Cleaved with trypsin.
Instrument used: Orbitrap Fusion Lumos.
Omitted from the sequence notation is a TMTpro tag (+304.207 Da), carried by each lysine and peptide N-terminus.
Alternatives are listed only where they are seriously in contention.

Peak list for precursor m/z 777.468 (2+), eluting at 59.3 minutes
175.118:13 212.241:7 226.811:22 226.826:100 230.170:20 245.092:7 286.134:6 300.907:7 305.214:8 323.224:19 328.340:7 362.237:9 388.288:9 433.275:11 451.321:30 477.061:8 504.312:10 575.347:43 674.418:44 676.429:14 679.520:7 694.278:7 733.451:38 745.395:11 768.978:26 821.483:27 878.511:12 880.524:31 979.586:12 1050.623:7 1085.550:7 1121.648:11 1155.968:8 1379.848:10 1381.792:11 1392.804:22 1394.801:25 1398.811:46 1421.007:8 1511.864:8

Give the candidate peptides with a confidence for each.
* GAAAVFGPQK (99%)

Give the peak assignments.
m/z 674.418: b5+
m/z 575.347: b4+
m/z 733.451: y4+
m/z 880.524: y5+
m/z 451.321: y1+
m/z 821.483: b6+
m/z 676.429: y3+
m/z 878.511: b7+
m/z 979.586: y6+
m/z 433.275: b2+
m/z 504.312: b3+
m/z 362.237: b1+
m/z 305.214: whole tag
m/z 1050.623: y7+

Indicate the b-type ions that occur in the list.
b1, b2, b3, b4, b5, b6 and b7.

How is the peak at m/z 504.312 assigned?
m/z 504.312 represents b3+, namely the first 3 residues (GAA), charge 1+.